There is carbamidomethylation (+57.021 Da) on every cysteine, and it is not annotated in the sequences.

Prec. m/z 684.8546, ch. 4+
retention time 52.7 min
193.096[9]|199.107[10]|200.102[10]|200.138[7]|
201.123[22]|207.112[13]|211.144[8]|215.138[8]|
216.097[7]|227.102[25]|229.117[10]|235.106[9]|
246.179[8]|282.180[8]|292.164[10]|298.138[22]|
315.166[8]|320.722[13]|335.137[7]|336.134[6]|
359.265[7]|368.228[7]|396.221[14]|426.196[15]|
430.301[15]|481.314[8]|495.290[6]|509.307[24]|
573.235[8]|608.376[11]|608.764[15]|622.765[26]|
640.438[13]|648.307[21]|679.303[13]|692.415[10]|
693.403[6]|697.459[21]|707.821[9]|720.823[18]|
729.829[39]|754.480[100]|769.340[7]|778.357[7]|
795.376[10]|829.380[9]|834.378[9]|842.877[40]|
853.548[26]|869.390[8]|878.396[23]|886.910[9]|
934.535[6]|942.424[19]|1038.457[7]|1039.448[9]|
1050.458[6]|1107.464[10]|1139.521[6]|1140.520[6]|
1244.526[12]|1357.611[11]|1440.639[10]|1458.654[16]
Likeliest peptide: FSGGSHGFCIGHITPEAQVGGPIALVK - confident, 99%
Molecular formula: C123H190N34O35S
Theoretical neutral mass: 2735.3854 Da
Explained intensity: 66%
From protein: dihydroxy-acid dehydratase (PHATRDRAFT_20547, B7G0B2)
Location: 467-493
Neutral mass: 2735.389 Da
Peak identities:
754.480: y8
842.877: b16++
729.829: b14++
853.548: y9
622.765: b12++
227.102: int PE
878.396: b17++
298.138: int PEA
697.459: y7
942.424: b18++
720.823: b14-H2O++
1458.654: b14
430.301: y4
426.196: int PEAQ
679.303: b13++
640.438: y6
207.112: a2
320.722: y6++
1244.526: b12
1357.611: b13
1107.464: b11
199.107: int TP
1440.639: b14-H2O
200.102: int AQ
235.106: b2
215.138: int IT
573.235: b6
246.179: y2
869.390: b17-H2O++
211.144: int PI
282.180: int PIA
359.265: y3
778.357: b15++

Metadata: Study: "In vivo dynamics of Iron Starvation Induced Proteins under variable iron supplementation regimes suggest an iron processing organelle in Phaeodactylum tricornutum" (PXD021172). Taxonomy: Phaeodactylum tricornutum. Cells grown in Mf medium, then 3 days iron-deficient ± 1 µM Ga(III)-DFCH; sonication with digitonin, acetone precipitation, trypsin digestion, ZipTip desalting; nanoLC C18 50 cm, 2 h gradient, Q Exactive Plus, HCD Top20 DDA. Experimental condition: material: cells. Proteolytic enzyme: trypsin. Instrument = Q Exactive Plus.